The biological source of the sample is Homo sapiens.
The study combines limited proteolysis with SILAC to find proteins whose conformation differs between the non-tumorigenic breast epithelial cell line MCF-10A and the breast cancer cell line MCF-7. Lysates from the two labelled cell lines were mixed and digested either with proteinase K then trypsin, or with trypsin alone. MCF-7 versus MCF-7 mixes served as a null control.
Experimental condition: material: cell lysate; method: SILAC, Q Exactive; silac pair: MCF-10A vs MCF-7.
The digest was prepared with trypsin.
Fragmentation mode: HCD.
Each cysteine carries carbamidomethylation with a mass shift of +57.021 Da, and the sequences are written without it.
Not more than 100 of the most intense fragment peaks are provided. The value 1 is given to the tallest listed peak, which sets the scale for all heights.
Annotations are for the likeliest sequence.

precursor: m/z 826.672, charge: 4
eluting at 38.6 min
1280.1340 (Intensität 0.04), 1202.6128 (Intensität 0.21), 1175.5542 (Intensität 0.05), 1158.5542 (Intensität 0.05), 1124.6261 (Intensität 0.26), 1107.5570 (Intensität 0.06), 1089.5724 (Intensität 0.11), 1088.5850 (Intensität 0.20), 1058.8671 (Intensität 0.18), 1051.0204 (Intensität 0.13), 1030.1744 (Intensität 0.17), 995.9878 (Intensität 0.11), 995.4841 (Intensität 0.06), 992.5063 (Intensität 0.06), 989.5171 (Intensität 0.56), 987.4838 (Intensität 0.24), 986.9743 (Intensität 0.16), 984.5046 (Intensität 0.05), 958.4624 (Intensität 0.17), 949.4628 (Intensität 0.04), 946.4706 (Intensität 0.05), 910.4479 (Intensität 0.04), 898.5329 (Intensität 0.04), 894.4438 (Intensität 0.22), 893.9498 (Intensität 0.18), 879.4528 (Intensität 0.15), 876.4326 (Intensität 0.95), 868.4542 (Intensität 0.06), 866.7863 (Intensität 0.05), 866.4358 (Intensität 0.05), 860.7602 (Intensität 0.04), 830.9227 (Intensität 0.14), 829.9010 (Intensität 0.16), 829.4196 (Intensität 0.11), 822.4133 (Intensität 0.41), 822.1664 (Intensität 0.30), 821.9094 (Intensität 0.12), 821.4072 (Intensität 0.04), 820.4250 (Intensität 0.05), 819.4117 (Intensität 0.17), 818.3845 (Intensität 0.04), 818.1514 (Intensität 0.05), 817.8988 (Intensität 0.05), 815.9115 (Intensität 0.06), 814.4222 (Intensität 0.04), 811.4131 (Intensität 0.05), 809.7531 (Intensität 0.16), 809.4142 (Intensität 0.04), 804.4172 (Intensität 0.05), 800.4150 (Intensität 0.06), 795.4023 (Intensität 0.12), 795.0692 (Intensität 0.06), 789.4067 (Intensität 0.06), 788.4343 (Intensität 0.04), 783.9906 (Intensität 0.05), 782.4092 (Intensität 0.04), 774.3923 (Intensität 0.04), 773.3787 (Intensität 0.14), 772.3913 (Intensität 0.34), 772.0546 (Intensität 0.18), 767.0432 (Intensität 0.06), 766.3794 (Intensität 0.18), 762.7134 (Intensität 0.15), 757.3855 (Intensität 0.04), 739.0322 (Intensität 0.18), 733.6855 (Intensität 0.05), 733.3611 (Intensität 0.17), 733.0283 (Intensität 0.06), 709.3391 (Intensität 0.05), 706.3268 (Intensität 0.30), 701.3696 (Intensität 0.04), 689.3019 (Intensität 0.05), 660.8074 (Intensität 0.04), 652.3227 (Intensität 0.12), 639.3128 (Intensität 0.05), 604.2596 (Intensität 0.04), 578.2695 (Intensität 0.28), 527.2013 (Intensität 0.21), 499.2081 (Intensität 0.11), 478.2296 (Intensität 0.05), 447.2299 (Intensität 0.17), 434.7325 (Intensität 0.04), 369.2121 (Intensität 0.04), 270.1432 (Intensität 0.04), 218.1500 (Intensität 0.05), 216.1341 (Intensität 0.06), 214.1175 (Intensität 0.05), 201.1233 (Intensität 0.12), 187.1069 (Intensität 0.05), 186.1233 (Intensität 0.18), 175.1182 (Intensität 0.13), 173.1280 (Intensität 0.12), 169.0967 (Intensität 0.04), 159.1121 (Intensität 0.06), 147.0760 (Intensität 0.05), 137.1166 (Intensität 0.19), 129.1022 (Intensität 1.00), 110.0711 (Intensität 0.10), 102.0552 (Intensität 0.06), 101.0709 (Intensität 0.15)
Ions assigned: 175.1182 = y1, 447.2299 = y4, 578.2695 = y5, 706.3268 = y6, 819.4117 = y7, 876.4326 = y8, 989.5171 = y9, 1088.5850 = y10, 1058.8671 = y28^3, 216.1341 = b2, 652.3227 = b11^2, 709.3391 = b12^2, 773.3787 = b13^2, 893.9498 = b15^2, 958.4624 = b16^2, 639.3128 = b16^3, 986.9743 = b17^2, 1051.0204 = b18^2, 739.0322 = b19^3, 772.0546 = b20^3, 809.7531 = b21^3, 689.3019 = y6-17, 814.4222 = y15-17^2, 821.4072 = b14-17^2, 949.4628 = b16-18^2, 821.9094 = parent-18^4, 822.1664 = parent-17^4, 186.1233 = int. GK, 214.1175 = int. NV, 101.0709 = immonium Q, 102.0552 = immonium E, 772.3913 = b20^3 M+1, 822.4133 = parent-17^4 M+1, 894.4438 = b15^2 M+1, 987.4838 = b17^2 M+1
Peptide call: KSKENPRNFSDNQLQEGKNVIGLQMGTNR selected as M+1 (90%)
Modifications: none; Chemical formula: C137H228N46O47S; Theoretical neutral mass: 3301.6586 Da; Taxon: Homo sapiens; Order taken from the database: K3-D11, L14-Q15, G26-N28